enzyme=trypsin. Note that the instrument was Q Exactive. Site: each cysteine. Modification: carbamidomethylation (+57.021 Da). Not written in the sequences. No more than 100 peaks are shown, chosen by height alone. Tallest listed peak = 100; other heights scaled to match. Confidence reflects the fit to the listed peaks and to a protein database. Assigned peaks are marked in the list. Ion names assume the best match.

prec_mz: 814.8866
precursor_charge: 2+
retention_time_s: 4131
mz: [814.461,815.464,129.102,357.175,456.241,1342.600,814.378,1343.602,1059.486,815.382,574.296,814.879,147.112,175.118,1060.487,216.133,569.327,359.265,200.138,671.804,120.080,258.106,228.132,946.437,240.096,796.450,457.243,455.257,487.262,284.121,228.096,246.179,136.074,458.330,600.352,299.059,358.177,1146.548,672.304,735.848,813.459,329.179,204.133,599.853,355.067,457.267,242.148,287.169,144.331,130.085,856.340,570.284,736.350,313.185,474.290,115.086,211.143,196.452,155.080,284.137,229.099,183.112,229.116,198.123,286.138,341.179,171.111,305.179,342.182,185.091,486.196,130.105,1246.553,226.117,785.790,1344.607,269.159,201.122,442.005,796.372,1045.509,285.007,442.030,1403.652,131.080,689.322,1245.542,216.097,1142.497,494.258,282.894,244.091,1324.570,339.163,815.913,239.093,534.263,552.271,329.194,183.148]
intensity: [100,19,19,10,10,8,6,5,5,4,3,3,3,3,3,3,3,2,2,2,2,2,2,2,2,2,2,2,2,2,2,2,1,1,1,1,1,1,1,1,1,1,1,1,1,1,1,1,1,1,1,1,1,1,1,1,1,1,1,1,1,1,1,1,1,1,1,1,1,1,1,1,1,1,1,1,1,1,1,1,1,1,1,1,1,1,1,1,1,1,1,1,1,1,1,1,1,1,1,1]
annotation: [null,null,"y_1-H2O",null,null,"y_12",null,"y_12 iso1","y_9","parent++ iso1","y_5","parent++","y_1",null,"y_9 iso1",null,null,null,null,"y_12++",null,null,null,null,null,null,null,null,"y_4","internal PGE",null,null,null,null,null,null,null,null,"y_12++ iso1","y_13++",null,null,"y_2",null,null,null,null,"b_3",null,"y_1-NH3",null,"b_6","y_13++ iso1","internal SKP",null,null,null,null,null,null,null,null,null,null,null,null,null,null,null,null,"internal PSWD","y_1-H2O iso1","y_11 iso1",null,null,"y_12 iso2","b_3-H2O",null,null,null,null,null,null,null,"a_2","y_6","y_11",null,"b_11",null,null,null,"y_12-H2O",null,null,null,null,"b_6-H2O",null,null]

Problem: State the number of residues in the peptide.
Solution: Number of residues: 15.

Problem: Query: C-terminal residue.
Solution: Residue: lysine (K).

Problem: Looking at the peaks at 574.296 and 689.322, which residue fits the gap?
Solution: Gap: 115.026 | Match: aspartate (D) | Residue mass: 115.027

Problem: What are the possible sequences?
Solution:
1. ASKPGEPSWDSPWGK [99%]

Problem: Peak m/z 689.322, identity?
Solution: Identity of m/z 689.322: y_6 - the last 6 residues (DSPWGK), charge 1+.

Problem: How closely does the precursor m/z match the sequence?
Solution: Calculated m/z: 814.8888; error: -2.7 ppm.

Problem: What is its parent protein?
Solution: Cysteine--tRNA ligase, cytoplasmic (CARS1, A0A671X7Q2), residues 412 to 426.